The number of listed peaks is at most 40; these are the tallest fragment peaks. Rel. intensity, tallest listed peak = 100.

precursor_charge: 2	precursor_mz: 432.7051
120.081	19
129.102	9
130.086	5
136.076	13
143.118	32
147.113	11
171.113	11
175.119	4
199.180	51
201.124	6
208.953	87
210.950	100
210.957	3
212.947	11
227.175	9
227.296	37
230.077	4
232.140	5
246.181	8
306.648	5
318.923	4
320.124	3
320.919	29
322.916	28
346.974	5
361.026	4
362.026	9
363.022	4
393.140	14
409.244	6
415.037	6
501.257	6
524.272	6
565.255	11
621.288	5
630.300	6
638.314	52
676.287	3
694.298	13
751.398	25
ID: GLEWM[+15.9949]GR
Posterior probability: 90%
Next best: nothing close
Formula: C37H57N11O11S
Mass error: -0.4 ppm
Backbone bonds with an ion: 4 of 6
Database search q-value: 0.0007
Order taken from the database: G1-L2, W4-M5
Labelled peaks: a2 (143.118) | b2 (171.113) | y1 (175.119) | y2 (232.140) | y4-64 (501.257) | y4 (565.255) | y5-64 (630.300) | y5-18 (676.287) | y5 (694.298)

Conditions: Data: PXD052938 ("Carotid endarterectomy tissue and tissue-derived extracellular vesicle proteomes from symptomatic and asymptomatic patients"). The sample originates from Homo sapiens. The enzyme used for digestion was trypsin. The instrument in this experiment was Orbitrap Exploris 480; ions were fragmented by HCD.